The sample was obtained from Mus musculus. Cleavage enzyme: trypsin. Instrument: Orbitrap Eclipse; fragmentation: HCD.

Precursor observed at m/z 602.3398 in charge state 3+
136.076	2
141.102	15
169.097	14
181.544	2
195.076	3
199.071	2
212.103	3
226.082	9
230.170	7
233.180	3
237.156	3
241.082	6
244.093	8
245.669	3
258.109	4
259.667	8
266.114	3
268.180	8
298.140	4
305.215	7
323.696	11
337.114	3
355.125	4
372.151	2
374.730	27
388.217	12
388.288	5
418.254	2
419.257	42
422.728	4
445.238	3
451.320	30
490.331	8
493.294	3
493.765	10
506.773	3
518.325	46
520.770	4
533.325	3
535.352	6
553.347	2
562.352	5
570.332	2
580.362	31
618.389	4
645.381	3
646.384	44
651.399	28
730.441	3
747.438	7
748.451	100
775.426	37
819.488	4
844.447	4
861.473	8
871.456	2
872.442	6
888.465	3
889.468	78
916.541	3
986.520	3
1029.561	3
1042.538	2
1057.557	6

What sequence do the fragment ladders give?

A neutral mass of 1803.998 Da follows from the precursor at m/z 602.3398 with charge 3+.

The y ladder begins at 19.018 (water plus a proton) and is read from the C-terminus:
y1 451.320: +432.302 = K(+304.21)
y2 580.362: +129.042 = E
y3 651.399: +71.037 = A
y4 748.451: +97.052 = P
y5 819.488: +71.037 = A
y6 916.541: +97.053 = P
Remaining mass between the last y ion and MH+: 888.46 = a gap (residues unknown)

Take a proton (1.007) as the start and read the b series from the N-terminus:
b1 419.257: +418.250 = N with the terminal +304.21
b2 518.325: +99.068 = V
b3 646.384: +128.059 = Q
b4 775.426: +129.042 = E
b5 889.468: +114.042 = N
b6 986.520: +97.052 = P
b7 1057.557: +71.037 = A

The peptide in the match is [TMTpro]-NVQENPAPAEK[TMTpro], at 1803.998 Da by calculation.

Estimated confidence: confident
Fragment ions: 141.102 int(PA-CO), 169.097 int(PA), 212.103 int(NP), 226.082 int(EN-H2O), 244.093 int(EN), 258.109 int(QE), 298.140 int(PAE), 305.215 tag ion, 372.151 int(QEN), 374.730 y4²⁺, 419.257 b1, 451.320 y1, 490.331 a2, 518.325 b2, 562.352 y2-H2O, 580.362 y2, 618.389 a3, 646.384 b3, 651.399 y3, 730.441 y4-H2O, 748.451 y4, 775.426 b4, 819.488 y5, 861.473 a5, 871.456 b5-H2O, 872.442 b5-NH3, 889.468 b5, 916.541 y6, 986.520 b6, 1029.561 a7, 1057.557 b7